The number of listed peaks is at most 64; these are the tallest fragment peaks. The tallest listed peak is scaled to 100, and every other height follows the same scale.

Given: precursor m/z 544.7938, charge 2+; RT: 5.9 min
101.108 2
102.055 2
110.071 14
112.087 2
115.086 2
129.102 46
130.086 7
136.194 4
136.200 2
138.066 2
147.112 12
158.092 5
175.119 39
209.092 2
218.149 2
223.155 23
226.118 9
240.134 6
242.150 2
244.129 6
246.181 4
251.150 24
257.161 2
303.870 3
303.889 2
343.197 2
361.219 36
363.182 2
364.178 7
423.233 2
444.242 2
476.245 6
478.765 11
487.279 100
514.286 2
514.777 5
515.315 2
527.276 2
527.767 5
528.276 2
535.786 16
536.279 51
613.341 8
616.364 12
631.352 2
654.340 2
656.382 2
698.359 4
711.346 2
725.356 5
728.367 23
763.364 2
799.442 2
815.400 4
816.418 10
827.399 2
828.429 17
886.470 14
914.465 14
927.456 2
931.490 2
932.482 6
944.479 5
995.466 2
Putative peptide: DKVNRDSVR, probability 0.99
PTMs: none
Chemical formula: C43H77N17O16
Mass error: -0.3 ppm
Intensity explained: 60%
Bond coverage: 7 of 8
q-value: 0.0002
Protein: Carnitine O-acetyltransferase (CRAT, P43155)
Organism: Homo sapiens
What each peak is:
m/z 101.108: imm K
m/z 112.087: imm R-NH3
m/z 158.092: y(1)-NH3
m/z 175.119: y(1)
m/z 226.118: b(2)-H2O
m/z 244.129: b(2)
m/z 257.161: y(2)-NH3
m/z 343.197: b(3)
m/z 361.219: y(3)
m/z 423.233: y(7)++
m/z 476.245: y(4)
m/z 478.765: y(8)-NH3++
m/z 487.279: y(8)++
m/z 535.786: prec-H2O++
m/z 536.279: prec-NH3++
m/z 613.341: b(5)
m/z 711.346: b(6)-NH3
m/z 728.367: b(6)
m/z 815.400: b(7)
m/z 828.429: y(7)-NH3
m/z 886.470: a(8)
m/z 914.465: b(8)

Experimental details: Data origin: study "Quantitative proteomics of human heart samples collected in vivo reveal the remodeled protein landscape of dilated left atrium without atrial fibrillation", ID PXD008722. This one is from Homo sapiens. Enzyme: trypsin. Mass spectrometer: Q Exactive. Fragmentation method: HCD.